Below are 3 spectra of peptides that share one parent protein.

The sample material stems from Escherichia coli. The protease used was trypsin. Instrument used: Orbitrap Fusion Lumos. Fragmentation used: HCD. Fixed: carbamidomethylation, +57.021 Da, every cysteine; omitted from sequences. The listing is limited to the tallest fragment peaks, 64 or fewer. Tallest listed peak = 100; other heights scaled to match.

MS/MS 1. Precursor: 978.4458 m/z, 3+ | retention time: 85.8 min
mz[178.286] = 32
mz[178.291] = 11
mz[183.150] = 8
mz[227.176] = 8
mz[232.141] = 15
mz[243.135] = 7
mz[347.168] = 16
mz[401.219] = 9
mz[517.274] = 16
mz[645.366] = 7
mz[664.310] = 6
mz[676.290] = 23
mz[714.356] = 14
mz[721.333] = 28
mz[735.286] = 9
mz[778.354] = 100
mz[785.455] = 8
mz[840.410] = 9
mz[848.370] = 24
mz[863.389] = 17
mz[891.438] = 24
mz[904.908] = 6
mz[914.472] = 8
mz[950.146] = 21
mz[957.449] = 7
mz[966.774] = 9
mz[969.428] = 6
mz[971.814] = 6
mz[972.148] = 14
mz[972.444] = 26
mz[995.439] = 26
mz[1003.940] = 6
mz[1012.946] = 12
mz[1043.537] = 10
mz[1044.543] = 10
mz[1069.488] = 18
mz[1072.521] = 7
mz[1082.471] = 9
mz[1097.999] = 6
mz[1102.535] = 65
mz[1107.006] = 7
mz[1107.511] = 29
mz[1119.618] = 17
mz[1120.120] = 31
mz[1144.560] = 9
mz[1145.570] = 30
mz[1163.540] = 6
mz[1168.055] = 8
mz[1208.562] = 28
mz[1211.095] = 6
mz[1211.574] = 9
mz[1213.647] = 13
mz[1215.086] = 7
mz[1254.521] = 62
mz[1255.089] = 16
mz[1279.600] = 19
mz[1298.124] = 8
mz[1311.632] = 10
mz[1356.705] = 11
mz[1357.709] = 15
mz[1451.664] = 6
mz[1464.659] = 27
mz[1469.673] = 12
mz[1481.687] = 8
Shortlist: {"TPEYDELFSGDPIW[Trp->Kynurenin]ATESIGGM[Oxidation]GLDGR": "90%"}
Ion assignments: 232.141 (y2); 243.135 (internal EL); 347.168 (y3); 401.219 (internal PIW[Trp->Kynurenin]); 517.274 (y5); 664.310 (y6); 714.356 (y8-CH4SO); 721.333 (y7); 735.286 (b6); 778.354 (y8); 840.410 (y16²⁺); 848.370 (b7); 891.438 (y9); 914.472 (y10-CH4SO); 972.444 (precursor-H2O³⁺); 995.439 (b8); 1082.471 (b9); 1107.511 (y11); 1144.560 (y12-CH4SO); 1208.562 (y12); 1254.521 (b11); 1279.600 (y13); 1451.664 (y14-H2O); 1464.659 (b13); 1469.673 (y14)

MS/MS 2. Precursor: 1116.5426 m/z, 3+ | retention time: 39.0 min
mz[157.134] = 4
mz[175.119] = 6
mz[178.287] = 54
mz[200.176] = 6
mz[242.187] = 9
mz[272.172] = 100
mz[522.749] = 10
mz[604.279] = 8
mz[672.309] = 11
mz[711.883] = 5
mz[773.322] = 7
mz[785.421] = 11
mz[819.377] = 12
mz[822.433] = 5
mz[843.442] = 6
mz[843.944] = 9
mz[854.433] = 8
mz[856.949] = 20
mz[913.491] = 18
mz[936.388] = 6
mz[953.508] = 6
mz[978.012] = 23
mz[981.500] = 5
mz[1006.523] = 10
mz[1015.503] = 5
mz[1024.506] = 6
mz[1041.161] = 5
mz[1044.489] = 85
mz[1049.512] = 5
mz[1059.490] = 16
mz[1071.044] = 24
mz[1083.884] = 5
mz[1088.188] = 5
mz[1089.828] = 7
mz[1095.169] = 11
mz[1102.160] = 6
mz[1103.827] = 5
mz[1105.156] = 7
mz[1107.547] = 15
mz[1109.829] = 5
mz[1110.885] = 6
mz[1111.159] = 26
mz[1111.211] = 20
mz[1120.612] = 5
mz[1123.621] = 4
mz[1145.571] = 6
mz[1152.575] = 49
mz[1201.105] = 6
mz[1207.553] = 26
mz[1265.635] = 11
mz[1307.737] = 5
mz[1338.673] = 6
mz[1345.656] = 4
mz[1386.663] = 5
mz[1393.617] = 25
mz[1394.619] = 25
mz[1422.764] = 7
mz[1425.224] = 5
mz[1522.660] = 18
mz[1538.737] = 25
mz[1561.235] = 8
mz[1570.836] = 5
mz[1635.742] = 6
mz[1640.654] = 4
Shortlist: {"VKPIRDEDGLAIDFE[Methyl]IEGEYPQFGNNDPR": "90%"}
Ion assignments: 175.119 (y1); 200.176 (a2); 272.172 (y2); 522.749 (y9²⁺); 604.279 (y10²⁺); 672.309 (y6); 711.883 (b13²⁺); 785.421 (b14²⁺); 819.377 (y7); 856.949 (b15²⁺); 913.491 (b16²⁺); 953.508 (b8); 978.012 (b17²⁺); 1006.523 (b18²⁺); 1044.489 (y9); 1071.044 (b19²⁺); 1123.621 (b10); 1152.575 (b20²⁺); 1201.105 (b21²⁺); 1207.553 (y10); 1307.737 (b12); 1338.673 (b23²⁺); 1393.617 (y12); 1394.619 (y12 13C); 1422.764 (b13); 1522.660 (y13); 1538.737 (b27²⁺); 1635.742 (y14)

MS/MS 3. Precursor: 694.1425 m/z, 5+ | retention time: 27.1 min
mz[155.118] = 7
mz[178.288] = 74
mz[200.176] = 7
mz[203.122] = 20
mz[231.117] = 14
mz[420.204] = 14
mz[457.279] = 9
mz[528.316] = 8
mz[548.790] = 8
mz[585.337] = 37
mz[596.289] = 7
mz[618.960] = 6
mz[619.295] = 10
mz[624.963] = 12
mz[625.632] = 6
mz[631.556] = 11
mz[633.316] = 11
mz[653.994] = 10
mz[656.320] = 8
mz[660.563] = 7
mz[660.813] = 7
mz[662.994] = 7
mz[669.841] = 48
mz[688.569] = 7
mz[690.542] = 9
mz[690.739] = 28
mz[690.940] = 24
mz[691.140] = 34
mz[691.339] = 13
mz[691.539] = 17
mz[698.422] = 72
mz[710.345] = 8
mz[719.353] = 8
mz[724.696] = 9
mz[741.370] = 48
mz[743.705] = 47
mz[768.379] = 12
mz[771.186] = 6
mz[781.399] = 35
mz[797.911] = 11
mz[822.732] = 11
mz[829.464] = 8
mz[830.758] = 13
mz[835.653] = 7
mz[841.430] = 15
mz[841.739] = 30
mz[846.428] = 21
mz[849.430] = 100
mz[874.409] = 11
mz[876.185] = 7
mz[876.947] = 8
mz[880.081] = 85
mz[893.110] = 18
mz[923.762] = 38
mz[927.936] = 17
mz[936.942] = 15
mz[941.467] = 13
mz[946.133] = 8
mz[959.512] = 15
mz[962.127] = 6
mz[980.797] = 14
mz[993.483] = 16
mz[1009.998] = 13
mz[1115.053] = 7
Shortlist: {"KTNLAGLMDGYFHHEASIE[Methyl]GGQHLNVNVMNR": "90%"}
Ion assignments: 203.122 (internal VM-CO); 231.117 (internal VM); 420.204 (y3); 457.279 (b4); 528.316 (b5); 548.790 (y9²⁺); 585.337 (b6); 624.963 (b17³⁺); 633.316 (y5); 656.320 (b12²⁺); 669.841 (y12²⁺); 690.542 (precursor-H2O⁵⁺); 690.739 (precursor-NH3⁵⁺); 690.940 (precursor-NH3⁵⁺ 13C); 691.140 (precursor-NH3⁵⁺ 13C2); 691.339 (precursor-NH3⁵⁺ 13C3); 698.422 (b7); 710.345 (b19³⁺); 719.353 (y19³⁺); 741.370 (y13²⁺); 768.379 (y20³⁺); 797.911 (y14²⁺); 822.732 (y21³⁺); 829.464 (b8); 841.430 (y15²⁺); 841.739 (y22³⁺); 846.428 (y7); 876.947 (y16²⁺); 880.081 (y23³⁺); 923.762 (y24³⁺); 927.936 (b17-H2O²⁺); 936.942 (b17²⁺); 941.467 (y17²⁺); 959.512 (y8); 993.483 (b18²⁺); 1009.998 (y18²⁺)

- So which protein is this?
  Formate acetyltransferase 1 (pflB, P09373).

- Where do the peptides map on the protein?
  TPEYDELFSGDPIWATESIGGMGLDGR (321-347), VKPIRDEDGLAIDFEIEGEYPQFGNNDPR (545-573), KTNLAGLMDGYFHHEASIEGGQHLNVNVMNR (683-713).

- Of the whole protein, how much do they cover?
  Coverage 11% (87/760 residues).